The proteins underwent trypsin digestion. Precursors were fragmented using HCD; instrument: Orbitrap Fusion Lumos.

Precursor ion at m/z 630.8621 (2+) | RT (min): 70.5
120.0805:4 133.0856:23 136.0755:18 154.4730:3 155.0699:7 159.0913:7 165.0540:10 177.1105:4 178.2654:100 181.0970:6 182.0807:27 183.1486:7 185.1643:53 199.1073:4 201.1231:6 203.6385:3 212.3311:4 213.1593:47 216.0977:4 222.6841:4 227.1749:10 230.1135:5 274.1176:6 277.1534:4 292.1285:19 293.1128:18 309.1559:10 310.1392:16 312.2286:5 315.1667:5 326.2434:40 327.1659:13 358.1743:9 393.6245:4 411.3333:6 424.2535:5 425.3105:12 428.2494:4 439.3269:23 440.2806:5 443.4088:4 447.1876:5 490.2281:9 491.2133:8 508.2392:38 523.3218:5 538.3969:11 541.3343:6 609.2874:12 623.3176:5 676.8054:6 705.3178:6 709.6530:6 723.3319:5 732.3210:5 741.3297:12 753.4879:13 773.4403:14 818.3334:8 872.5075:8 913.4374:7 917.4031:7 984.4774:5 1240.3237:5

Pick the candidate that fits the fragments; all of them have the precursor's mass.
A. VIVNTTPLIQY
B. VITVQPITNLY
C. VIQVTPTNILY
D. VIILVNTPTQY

Choice D (VIILVNTPTQY). Matched ions (b and y): 4 for A, 3 for B, 4 for C and 10 for D.

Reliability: very high
Ions assigned: imm. Y 136.08; int(TP-H2O) 181.10; y1 182.08; a2 185.16; int(TP) 199.11; b2 213.16; int(NT) 216.10; int(II) 227.17; int(TQ) 230.11; y2-H2O 292.13; y2-NH3 293.11; int(PTQ-H2O) 309.16; y2 310.14; int(VNT) 315.17; b3 326.24; int(PTQ) 327.17; a4 411.33; int(LVNT) 428.25; b4 439.33; y4-H2O 490.23; y4-NH3 491.21; y4 508.24; b5 538.40; y5 609.29; y6-H2O 705.32; y6 723.33; b7 753.49